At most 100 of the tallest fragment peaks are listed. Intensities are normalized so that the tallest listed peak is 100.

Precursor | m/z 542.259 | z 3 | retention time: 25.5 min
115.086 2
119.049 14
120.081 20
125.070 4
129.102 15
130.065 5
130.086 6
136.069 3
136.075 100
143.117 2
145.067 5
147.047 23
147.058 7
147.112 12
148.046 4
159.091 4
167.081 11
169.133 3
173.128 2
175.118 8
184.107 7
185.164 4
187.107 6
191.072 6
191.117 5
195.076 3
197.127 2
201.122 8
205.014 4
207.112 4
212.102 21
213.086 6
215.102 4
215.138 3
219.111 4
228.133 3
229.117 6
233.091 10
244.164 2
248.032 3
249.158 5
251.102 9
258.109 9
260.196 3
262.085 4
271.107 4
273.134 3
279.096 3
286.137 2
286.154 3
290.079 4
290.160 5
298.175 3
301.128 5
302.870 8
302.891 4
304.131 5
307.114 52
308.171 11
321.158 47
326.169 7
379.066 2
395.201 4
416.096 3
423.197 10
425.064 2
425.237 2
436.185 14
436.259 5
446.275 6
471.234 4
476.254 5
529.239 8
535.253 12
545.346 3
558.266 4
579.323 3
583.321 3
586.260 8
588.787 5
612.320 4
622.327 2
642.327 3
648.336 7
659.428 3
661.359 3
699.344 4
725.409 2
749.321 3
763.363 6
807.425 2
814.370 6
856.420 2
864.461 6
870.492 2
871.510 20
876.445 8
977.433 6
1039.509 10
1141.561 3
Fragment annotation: y_1 = 147.11 | y_2 = 321.16 | y_3 = 436.19 | y_4 = 535.25 | y_5 = 648.34 | y_6 = 763.36 | y_7 = 876.45 | y_8 = 1039.51 | y_9++ = 588.79 | b_2 = 279.10 | b_5 = 586.26 | b_6 = 749.32 | b_8 = 977.43 | y_1-H2O = 129.10 | y_1-NH3 = 130.09 | y_2-NH3 = 304.13 | a_2 = 251.10 | a_5 = 558.27 | int. DGI = 286.14 | int. GIH = 308.17 | int. DGIH = 423.20 | int. GIHY = 471.23 | int. HYLD = 529.24 | immonium Y = 136.08
ID: YDGIHYLDIVDC(pam)K [0.90]
Modified residues: propionamide on C12
Theoretical neutral mass: 1623.7603 Da
Matched intensity: 41%
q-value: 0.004
Species: Mus musculus

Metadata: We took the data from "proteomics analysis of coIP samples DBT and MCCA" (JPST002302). Sample origin: Mus musculus. Conditions of this sample: genotype: wild type; treatment: anti-MCCA antibody pull-down. The proteins underwent trypsin digestion. The spectra come from Q Exactive, and fragmentation was by HCD.